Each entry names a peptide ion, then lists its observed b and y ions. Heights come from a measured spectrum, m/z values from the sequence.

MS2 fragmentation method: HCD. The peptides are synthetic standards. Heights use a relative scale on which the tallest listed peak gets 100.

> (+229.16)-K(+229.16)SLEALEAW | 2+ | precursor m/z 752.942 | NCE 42
205.0972	20	y1
276.1343	6	y2
458.7970	100	b4 2+
494.3156	78	b5 2+
550.8576	27	b6 2+
587.4281	10	b1
615.3789	23	b7 2+
650.8975	3	b8 2+
674.4601	7	b2
787.5442	6	b3
916.5868	30	b4
987.6239	21	b5
1100.7080	6	b6
1229.7506	5	b7

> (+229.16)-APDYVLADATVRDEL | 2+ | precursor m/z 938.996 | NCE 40
132.1019	1	y1
301.2073	100	b1
398.2601	3	b2
513.2870	79	b3
532.2725	9	y4
631.3409	10	y5
676.3503	41	b4
732.3887	5	y6
775.4188	43	b5
803.4258	89	y7
808.9277	2	b13 2+
888.5028	12	b6
918.4527	7	y8
959.5400	5	b7
989.4898	14	y9
1074.5669	12	b8
1102.5739	12	y10
1145.6040	3	b9
1201.6423	5	y11
1364.7056	22	y12
1479.7325	3	y13
1576.7853	12	y14

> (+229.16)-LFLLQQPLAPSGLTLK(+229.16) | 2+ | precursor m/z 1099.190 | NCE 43
343.2543	83	b1
376.2757	45	y1
489.3598	19	y2
490.3227	100	b2
590.4075	18	y3
603.4067	73	b3
703.4915	3	y4
716.4908	32	b4
760.5130	7	y5
844.5494	21	b5
847.5450	4	y6
944.5978	26	y7
972.6080	11	b6
1015.6349	6	y8
1182.7448	2	b8
1225.7717	7	y10

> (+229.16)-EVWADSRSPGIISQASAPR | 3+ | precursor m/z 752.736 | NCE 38
175.1190	4	y1
272.1717	6	y2
343.2088	2	y3
359.2128	17	b1
430.2408	2	y4
458.2812	13	b2
501.2780	3	y5
537.2825	10	b7 2+
548.8091	2	y11 2+
580.7985	3	b8 2+
629.3365	2	y6
644.3605	7	b3
657.8356	3	b10 2+
670.3757	1	y13 2+
713.8917	100	y14 2+
715.3976	6	b4
716.3686	11	y7
770.9197	4	b12 2+
771.4052	4	y15 2+
806.9237	1	y16 2+
814.4357	2	b13 2+
829.4526	9	y8
830.4246	38	b5
878.4650	3	b14 2+
899.9634	4	y17 2+
913.9836	2	b15 2+
917.4566	1	b6
942.5367	2	y9
949.4976	5	y18 2+
957.4996	3	b16 2+
993.0181	2	b17 2+
999.5582	3	y10
1041.5446	2	b18 2+
1096.6110	9	y11
1183.6429	5	y12

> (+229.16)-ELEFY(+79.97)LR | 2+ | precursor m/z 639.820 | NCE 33
175.1190	100	y1
288.2030	10	y2
359.2128	63	b1
472.2969	31	b2
531.2327	8	y3
601.3395	65	b3
678.3011	41	y4
748.4079	58	b4
807.3437	9	y5
920.4277	34	y6
991.4376	45	b5
1104.5216	32	b6

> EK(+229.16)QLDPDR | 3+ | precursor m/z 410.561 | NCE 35
175.1190	57	y1
194.1030	7	y3 2+
290.1459	6	y2
308.1868	3	b3 2+
387.1987	100	y3
487.3078	39	b2
502.2256	14	y4
615.3663	7	b3
743.3682	2	y6

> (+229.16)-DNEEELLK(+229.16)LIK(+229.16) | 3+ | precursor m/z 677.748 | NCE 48
345.1971	72	b1
376.2757	100	y1
459.2401	27	b2
480.3545	6	y4 2+
489.3598	46	y2
536.8965	4	y5 2+
588.2827	38	b3
593.4386	4	y6 2+
602.4438	31	y3
657.9599	2	y7 2+
715.4006	18	b8 2+
717.3253	42	b4
722.4812	1	y8 2+
771.9426	4	b9 2+
844.0239	2	y10 2+
846.3679	79	b5
959.4519	41	b6
959.7018	4	y4
1072.5360	18	b7
1072.7858	1	y5

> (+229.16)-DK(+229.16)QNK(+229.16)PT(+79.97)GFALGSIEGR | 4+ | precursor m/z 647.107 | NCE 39
175.1190	38	y1
181.0951	3	y3 2+
232.1404	100	y2
345.1971	32	b1
351.7312	14	b2 2+
361.1830	19	y3
415.7604	11	b3 2+
434.6097	54	b5 3+
466.9606	8	b6 3+
472.7819	27	b4 2+
474.2671	10	y4
546.3057	4	b8 3+
561.2991	20	y5
595.3286	4	b9 3+
618.3206	96	y6
651.4109	29	b5 2+
731.4046	39	y7
747.7434	7	y16 3+
802.4418	29	y8
804.4362	5	b16 3+
830.5136	4	b3
892.4892	7	b9 2+
944.5566	6	b4
949.5101	8	y9
1006.5316	20	y10

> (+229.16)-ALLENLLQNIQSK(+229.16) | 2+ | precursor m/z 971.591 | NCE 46
301.2073	100	b1
376.2757	16	y1
414.2914	83	b2
463.3078	25	y2
527.3754	39	b3
591.3663	14	y3
656.4180	48	b4
704.4504	6	y4
770.4610	60	b5
818.4933	5	y5
883.5450	22	b6
946.5519	3	y6
996.6291	7	b7
1059.6360	1	y7
1124.6876	2	b8
1238.7306	1	b9

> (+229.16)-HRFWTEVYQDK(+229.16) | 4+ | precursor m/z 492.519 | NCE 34
246.1550	2	y2 2+
362.8609	1	b6 3+
376.2757	32	y1
428.7426	1	b4 2+
479.2664	6	b5 2+
491.3027	42	y2
543.7878	100	b6 2+
593.3220	60	b7 2+
619.3613	13	y3
674.8536	13	b8 2+
1086.5682	4	b6
1185.6366	2	b7

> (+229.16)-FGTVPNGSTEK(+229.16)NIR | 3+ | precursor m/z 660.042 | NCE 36
175.1190	50	y1
288.2030	6	y2
377.2386	22	b1
380.2556	22	y4 2+
402.2459	6	y3
434.2601	14	b2
444.7769	3	y5 2+
495.3007	5	y6 2+
535.3077	72	b3
538.8167	4	y7 2+
567.3275	10	y8 2+
624.3489	17	y9 2+
634.3762	100	b4
672.8753	92	y10 2+
722.4095	13	y11 2+
731.4290	2	b5
759.5038	8	y4
772.9333	6	y12 2+
788.9404	10	b11 2+
801.4441	39	y13 2+
845.4719	9	b6
845.9619	23	b12 2+
902.4933	36	b7
989.5941	8	y6
1076.6261	5	y7
1090.5730	2	b9
1133.6476	10	y8
1219.6156	7	b10
1247.6906	9	y9
1344.7433	78	y10
1443.8118	5	y11
1601.8809	2	y13

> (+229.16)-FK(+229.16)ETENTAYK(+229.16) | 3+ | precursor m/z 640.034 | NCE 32
367.7519	14	b2 2+
376.2757	48	y1
377.2386	12	b1
432.2732	44	b3 2+
482.7970	28	b4 2+
539.3391	76	y2
547.3184	79	b5 2+
604.3398	86	b6 2+
610.3762	61	y3
654.8636	100	b7 2+
690.3822	74	b8 2+
711.4238	30	y4
771.4324	21	y9 2+
771.9139	31	b9 2+
825.4668	28	y5
954.5094	11	y6
1055.5570	11	y7
1093.6294	3	b5
1184.5996	3	y8
1207.6724	3	b6

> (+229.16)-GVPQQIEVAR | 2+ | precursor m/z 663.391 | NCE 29
175.1190	16	y1
246.1561	3	y2
287.1917	13	b1
345.2245	20	y3
386.2601	81	b2
470.7642	6	y8 2+
587.3511	2	y5
611.3714	2	b4
739.4300	12	b5
852.5141	7	b6
940.5211	100	y8
981.5566	24	b7
1039.5895	2	y9
1080.6251	9	b8
1151.6622	16	b9